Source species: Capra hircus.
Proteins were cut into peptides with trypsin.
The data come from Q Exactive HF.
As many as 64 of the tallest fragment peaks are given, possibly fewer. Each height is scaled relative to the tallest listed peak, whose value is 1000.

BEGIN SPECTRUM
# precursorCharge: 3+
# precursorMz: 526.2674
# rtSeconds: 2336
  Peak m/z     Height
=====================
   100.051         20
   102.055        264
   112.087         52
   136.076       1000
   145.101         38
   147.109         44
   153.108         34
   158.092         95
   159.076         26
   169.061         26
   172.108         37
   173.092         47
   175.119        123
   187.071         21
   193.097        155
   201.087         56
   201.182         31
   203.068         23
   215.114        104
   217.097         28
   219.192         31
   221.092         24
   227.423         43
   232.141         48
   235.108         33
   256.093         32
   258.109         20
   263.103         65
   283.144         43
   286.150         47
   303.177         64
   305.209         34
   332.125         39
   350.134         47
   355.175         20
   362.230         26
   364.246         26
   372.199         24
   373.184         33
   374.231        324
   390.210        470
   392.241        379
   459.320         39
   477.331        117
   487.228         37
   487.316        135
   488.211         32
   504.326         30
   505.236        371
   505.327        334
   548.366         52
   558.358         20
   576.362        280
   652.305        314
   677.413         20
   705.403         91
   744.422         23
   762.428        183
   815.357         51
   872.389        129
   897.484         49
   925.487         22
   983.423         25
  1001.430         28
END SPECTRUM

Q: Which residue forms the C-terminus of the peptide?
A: Residue: arginine (R).

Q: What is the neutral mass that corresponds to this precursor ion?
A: It comes to 1575.780 Da, via (m/z − 1.00728) × 3.

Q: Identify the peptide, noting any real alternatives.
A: (+304.21)-SLAEGYFDSAGR, firm, 99%

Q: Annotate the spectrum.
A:
  136.076 Y immonium
  390.210 y4
  392.241 b1
  505.236 y5
  505.327 b2
  652.305 y6
  576.362 b3
  102.055 E immonium
  762.428 b5
  193.097 internal-GY-28
  487.316 b2-18
  872.389 y8
  175.119 y1
  477.331 a2
  215.114 y2-17
  158.092 y1-17
  705.403 b4
  263.103 internal-FD
  303.177 y3
  201.087 internal-AE
  112.087 R-17 immonium
  548.366 a3
  815.357 y7
  232.141 y2
  173.092 internal-AE-28
  350.134 internal-EGY
  286.150 y3-17
  332.125 internal-EGY-18
  487.228 y5-18
  373.184 y4-17
  235.108 internal-FD-28
  488.211 y5-17
  1001.430 y9
  159.076 internal-SA
  364.246 a1
  169.061 internal-EG-18
  983.423 y9-18
  221.092 internal-GY
  372.199 y4-18
  744.422 b5-18
  203.068 internal-DS
  925.487 b6
  187.071 internal-EG
  558.358 b3-18
  677.413 a4
  258.109 internal-AEG

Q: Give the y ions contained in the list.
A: y1, y2, y3, y4, y5, y6, y7, y8 and y9.

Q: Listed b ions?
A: b1, b2, b3, b4, b5 and b6.